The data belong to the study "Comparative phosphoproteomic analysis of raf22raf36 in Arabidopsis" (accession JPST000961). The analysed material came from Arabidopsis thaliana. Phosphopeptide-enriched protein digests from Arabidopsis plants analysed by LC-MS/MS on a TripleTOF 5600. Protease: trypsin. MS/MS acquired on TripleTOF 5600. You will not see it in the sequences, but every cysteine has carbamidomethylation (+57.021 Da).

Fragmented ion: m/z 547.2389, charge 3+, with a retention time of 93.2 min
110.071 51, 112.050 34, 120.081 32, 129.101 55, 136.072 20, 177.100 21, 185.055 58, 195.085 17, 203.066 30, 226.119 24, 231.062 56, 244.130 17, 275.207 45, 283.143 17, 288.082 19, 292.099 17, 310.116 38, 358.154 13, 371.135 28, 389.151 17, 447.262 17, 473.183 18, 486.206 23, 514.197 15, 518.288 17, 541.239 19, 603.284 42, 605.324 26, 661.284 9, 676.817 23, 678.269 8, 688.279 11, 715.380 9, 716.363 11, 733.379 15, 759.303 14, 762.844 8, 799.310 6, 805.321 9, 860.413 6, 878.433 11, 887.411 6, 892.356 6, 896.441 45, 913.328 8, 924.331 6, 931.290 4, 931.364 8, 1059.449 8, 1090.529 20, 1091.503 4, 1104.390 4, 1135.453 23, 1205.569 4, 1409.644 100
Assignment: DDGFDGHYQSAGDKK
Certainty: 99%
Formula: C69H98N20O27
Share of listed intensity explained: 64%
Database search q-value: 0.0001
Order taken from the database: G6-H7, G12-D13
Fragment assignments:
mz,ion
110.071,immonium H
120.081,immonium F
129.101,y1-H2O
203.066,a2
231.062,b2
244.130,internal-DK
275.207,y2
288.082,b3
310.116,internal-DGH
358.154,internal-GHY
447.262,y4
486.206,internal-GHYQ
518.288,y5
541.239,prec-H2O^3+
603.284,y11^2+
605.324,y6
676.817,y12^2+
715.380,y7-H2O
716.363,y7-NH3
733.379,y7
762.844,y14^2+
878.433,y8-H2O
896.441,y8
1090.529,y10
1104.390,b10-H2O
1205.569,y11
1409.644,y13